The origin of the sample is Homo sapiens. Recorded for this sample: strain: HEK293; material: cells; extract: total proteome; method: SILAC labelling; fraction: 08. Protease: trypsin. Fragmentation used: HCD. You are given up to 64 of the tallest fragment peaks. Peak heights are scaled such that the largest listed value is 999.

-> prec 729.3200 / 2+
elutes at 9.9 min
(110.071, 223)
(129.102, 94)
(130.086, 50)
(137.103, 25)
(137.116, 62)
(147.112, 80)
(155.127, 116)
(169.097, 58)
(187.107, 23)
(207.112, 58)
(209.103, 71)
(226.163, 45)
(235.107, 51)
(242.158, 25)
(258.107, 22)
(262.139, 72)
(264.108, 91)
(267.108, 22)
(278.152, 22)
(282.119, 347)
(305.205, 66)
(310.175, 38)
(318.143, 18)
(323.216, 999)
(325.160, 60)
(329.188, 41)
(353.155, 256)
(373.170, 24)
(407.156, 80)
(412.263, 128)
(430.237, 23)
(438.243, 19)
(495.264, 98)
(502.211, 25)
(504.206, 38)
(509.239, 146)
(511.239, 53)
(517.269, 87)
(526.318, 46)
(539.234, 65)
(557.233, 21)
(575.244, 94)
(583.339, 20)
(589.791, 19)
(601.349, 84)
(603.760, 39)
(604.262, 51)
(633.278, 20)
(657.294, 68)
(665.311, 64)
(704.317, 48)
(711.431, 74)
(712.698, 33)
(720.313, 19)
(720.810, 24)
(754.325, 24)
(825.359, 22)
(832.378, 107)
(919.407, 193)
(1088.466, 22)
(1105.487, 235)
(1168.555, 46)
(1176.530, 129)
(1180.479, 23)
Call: SGHAWSGAANQEDK
ID confidence: 99%
Alternative assignments: none found
PTMs: none
Molecular formula: C60H88N20O23
Mass error: -5.3 ppm
Share of listed intensity explained: 46%
Bonds covered: 9 of 13
Measured neutral mass: 1456.625 Da
Residues the ladder does not order: S1-G2, G7-A8, N10-E12
Matched peaks:
  110.071 immonium H
  129.102 y1-H2O
  130.086 y1-NH3
  147.112 y1
  209.103 int. HA
  258.107 int. QE
  262.139 y2
  264.108 b3-H2O
  282.119 b3
  325.160 a4
  353.155 b4
  373.170 y3-H2O
  502.211 y4-NH3
  511.239 a5
  539.234 b5
  633.278 y5
  657.294 y12(2+)
  704.317 y6
  720.313 prec-H2O(2+)
  720.810 prec-NH3(2+)
  754.325 b8
  825.359 b9
  832.378 y8
  919.407 y9
  1088.466 y10-NH3
  1105.487 y10
  1176.530 y11